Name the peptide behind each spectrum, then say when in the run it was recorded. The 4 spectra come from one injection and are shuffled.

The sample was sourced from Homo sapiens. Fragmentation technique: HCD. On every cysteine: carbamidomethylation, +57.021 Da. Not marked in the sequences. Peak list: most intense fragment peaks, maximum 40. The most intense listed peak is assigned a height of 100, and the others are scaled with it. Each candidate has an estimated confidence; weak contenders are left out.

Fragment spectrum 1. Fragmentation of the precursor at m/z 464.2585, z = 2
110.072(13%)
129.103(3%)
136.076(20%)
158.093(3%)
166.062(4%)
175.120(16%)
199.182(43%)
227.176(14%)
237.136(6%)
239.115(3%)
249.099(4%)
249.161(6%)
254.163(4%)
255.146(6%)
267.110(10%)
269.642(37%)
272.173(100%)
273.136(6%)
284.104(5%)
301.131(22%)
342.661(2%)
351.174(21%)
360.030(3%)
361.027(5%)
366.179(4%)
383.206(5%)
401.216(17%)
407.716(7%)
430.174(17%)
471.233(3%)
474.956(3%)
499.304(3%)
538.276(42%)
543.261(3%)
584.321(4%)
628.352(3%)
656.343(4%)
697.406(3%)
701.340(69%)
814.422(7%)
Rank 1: LLYHEPR
Probability: 99%
Fragment matches:
- y1, 175.12
- y2, 272.17
- y3, 401.22
- y4, 538.28
- y4²⁺, 269.64
- y5, 701.34
- y5²⁺, 351.17
- y6, 814.42
- y6²⁺, 407.72
- b2, 227.18
- b5, 656.34
- y1-NH3, 158.09
- y2-H2O, 254.16
- y2-NH3, 255.15
- y3-H2O, 383.21
- y5-NH3²⁺, 342.66
- a2, 199.18
- a5, 628.35
- HE-CO internal, 239.12
- HE-H2O internal, 249.10
- HE internal, 267.11
- YH-CO internal, 273.14
- YH internal, 301.13
- YHE internal, 430.17
- LYHE internal, 543.26
- immonium H, 110.07
- immonium Y, 136.08
Retention time: 30.3 min

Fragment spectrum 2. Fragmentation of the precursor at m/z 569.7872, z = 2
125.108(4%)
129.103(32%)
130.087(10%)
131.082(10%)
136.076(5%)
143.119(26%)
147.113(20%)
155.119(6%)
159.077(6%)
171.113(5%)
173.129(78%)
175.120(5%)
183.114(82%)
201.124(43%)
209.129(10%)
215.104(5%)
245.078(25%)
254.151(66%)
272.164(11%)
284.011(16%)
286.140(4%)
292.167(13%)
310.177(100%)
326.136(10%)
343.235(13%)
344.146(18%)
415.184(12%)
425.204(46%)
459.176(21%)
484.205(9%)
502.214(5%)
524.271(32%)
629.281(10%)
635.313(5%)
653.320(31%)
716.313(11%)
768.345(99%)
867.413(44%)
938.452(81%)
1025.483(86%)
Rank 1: ISAVDEVDYK
Probability: 99%
Fragment matches:
- y1, 147.11
- y2, 310.18
- y3, 425.20
- y4, 524.27
- y5, 653.32
- y6, 768.35
- y7, 867.41
- y8, 938.45
- y9, 1025.48
- b2, 201.12
- b3, 272.16
- y1-H2O, 129.10
- y1-NH3, 130.09
- y2-H2O, 292.17
- y5-H2O, 635.31
- b2-H2O, 183.11
- b3-H2O, 254.15
- a2, 173.13
- SA-CO internal, 131.08
- AV-CO internal, 143.12
- SA internal, 159.08
- AV internal, 171.11
- VD internal, 215.10
- DE internal, 245.08
- AVD internal, 286.14
- VDE-H2O internal, 326.14
- VDE internal, 344.15
- AVDE internal, 415.18
- DEVD internal, 459.18
- immonium Y, 136.08
Retention time: 32.0 min

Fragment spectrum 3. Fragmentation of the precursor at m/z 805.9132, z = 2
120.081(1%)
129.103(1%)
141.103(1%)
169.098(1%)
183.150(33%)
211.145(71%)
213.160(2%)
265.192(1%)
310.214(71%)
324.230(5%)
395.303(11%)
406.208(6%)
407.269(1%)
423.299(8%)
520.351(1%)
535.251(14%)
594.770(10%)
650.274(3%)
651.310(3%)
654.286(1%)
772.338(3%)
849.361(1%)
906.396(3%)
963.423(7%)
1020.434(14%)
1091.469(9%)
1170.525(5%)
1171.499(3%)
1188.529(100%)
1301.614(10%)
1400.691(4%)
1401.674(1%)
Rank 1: PLVLPAGGGAQDESGSR
Probability: 99%
Fragment matches:
- y4, 406.21
- y5, 535.25
- y6, 650.27
- y8, 849.36
- y9, 906.40
- y10, 963.42
- y11, 1020.43
- y12, 1091.47
- y13, 1188.53
- y13²⁺, 594.77
- y14, 1301.61
- y14²⁺, 651.31
- y15, 1400.69
- b2, 211.15
- b3, 310.21
- b4, 423.30
- b5, 520.35
- y13-H2O, 1170.53
- y13-NH3, 1171.50
- a2, 183.15
- a4, 395.30
- PA-CO internal, 141.10
- PA internal, 169.10
- LV internal, 213.16
Retention time: 34.9 min

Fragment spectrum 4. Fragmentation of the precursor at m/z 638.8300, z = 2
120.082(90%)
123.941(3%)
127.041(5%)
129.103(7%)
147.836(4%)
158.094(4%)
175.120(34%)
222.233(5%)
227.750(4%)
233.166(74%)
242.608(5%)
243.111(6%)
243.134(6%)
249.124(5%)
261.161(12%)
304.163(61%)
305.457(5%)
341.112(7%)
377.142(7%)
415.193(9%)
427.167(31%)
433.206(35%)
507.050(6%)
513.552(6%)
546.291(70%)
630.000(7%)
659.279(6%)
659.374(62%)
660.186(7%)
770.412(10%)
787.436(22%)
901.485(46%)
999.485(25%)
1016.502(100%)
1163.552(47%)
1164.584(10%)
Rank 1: IFDNQLLEER
Probability: 99%
Fragment matches:
- y1, 175.12
- y2, 304.16
- y3, 433.21
- y4, 546.29
- y5, 659.37
- y6, 787.44
- y7, 901.49
- y8, 1016.50
- b2, 261.16
- y1-NH3, 158.09
- y3-H2O, 415.19
- y6-NH3, 770.41
- y8-NH3, 999.49
- a2, 233.17
- NQ internal, 243.11
- LE internal, 243.13
- immonium F, 120.08
Retention time: 45.0 min